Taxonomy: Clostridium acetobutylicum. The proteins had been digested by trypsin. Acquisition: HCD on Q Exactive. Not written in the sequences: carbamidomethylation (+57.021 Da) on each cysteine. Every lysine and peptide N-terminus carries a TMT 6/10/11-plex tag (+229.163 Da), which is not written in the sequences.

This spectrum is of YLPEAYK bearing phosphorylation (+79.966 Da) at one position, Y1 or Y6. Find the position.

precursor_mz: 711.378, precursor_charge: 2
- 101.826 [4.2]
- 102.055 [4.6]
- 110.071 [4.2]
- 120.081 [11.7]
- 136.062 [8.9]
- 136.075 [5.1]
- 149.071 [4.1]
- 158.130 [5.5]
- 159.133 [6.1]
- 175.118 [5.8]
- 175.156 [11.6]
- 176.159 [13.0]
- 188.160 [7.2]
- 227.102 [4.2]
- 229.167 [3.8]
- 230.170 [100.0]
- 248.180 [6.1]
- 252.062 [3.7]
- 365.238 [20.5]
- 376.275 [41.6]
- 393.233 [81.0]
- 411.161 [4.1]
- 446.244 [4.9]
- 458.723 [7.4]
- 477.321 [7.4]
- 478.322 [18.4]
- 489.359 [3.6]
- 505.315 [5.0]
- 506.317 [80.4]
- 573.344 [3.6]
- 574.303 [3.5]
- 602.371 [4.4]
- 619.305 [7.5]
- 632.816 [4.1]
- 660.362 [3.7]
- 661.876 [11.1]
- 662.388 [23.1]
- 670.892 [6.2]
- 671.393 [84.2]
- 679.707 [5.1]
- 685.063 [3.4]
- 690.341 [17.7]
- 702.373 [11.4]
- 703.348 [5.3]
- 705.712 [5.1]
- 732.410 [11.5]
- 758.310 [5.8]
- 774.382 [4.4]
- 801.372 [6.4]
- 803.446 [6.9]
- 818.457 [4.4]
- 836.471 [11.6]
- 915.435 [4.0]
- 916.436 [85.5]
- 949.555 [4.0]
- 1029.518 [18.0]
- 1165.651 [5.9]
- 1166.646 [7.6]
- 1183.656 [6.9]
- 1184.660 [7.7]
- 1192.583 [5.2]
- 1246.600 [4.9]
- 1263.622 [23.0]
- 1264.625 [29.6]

There is a fit between b1+ at 393.233, b2+ at 506.317 and y5+ at 916.436 and Y6, and none between b1+ at 393.233, b2+ at 506.317 and y5+ at 916.436 and Y1. Site assignment: Y6 (YLPEAY[+79.9663]K).

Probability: 98%
Annotation:
* 376.275 = y1+ +K
* 619.305 = y2+ +Y[+79.9663]
* 690.341 = y3+ +A
* 916.436 = y5+ +PE
* 458.723 = y5++
* 1029.518 = y6+ +L
* 393.233 = b1+ +Y
* 506.317 = b2+ +L
* 732.410 = b4+ +PE
* 803.446 = b5+ +A
* 801.372 = y4-H2O+
* 365.238 = a1+
* 478.322 = a2+
* 662.388 = prec-H3PO4++
* 702.373 = prec-H2O++
* 227.102 = internal PE
* 102.055 = imm. E
* 136.075 = imm. Y
* 230.170 = whole tag